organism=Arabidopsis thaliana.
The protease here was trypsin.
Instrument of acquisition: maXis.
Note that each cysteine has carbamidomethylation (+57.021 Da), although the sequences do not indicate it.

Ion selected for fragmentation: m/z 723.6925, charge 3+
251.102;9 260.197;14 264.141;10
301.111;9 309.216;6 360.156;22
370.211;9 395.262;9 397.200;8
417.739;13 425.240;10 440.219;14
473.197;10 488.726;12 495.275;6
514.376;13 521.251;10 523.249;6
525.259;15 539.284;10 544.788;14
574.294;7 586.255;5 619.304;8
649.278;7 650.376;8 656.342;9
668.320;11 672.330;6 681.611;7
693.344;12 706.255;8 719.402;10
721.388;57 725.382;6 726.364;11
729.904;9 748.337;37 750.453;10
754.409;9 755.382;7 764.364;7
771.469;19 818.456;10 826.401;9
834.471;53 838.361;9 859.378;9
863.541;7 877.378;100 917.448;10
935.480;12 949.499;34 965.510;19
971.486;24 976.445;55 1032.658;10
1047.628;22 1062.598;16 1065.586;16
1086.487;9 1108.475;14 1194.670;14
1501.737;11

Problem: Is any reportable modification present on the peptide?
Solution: Modifications to report: none.

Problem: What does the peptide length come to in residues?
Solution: The peptide has 19 residues.

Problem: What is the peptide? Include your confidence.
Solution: DIPVNEPIAIMVEEEDDIK [0.99]

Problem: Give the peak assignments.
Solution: 260.20 y2, 748.34 y6, 877.38 y7, 976.45 y8, 488.73 y8++, 1501.74 y13, 425.24 b4, 539.28 b5, 668.32 b6, 949.50 b9, 1062.60 b10, 859.38 y7-H2O, 360.16 int MVE, 395.26 int PIAI

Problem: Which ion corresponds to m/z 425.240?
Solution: It is b4 at m/z 425.240: the first 4 residues (DIPV), charge 1+.